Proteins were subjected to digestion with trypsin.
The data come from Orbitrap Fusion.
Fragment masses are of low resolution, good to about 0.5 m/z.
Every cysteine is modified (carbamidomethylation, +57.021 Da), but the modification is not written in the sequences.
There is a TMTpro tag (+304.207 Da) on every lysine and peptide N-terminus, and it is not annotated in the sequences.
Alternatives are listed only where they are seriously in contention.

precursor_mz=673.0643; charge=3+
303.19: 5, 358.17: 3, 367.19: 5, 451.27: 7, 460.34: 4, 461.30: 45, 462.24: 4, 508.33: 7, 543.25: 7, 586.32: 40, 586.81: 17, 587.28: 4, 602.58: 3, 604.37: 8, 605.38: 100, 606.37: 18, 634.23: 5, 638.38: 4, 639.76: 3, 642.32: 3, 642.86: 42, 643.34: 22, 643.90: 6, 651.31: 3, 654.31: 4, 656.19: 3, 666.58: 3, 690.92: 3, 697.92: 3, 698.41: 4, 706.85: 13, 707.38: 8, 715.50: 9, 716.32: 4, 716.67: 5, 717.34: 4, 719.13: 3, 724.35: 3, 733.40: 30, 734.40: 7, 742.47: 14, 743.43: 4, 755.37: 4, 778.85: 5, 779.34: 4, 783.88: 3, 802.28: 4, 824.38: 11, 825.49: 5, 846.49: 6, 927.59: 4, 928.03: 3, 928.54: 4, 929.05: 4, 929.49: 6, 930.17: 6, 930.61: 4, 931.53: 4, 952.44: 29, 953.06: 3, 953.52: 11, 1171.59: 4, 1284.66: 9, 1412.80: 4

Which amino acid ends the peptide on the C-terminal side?
That is lysine (K).

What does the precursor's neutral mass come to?
2016.171 Da, calculated as (m/z − 1.00728) × 3.

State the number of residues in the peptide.
Residues: 14.

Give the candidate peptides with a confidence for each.
GVPPSPANFIQPGK (confidence 99%)

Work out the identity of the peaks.
y3²⁺ at 303.19 | y4²⁺ at 367.19 | y1 at 451.27 | b2 at 461.30 | b2 isotope at 462.24 | y2 at 508.33 | b9²⁺ at 586.32 | y3 at 605.38 | y3 isotope at 606.37 | b10²⁺ at 642.86 | b11²⁺ at 706.85 | y4-H2O at 715.50 | y4-H2O isotope at 716.32 | y4 at 733.40 | y4 isotope at 734.40 | b5 at 742.47 | b5 isotope at 743.43 | b12²⁺ at 755.37 | y12²⁺ at 778.85 | b13²⁺ at 783.88 | y5 at 846.49 | b9 at 1171.59 | b10 at 1284.66 | b11 at 1412.80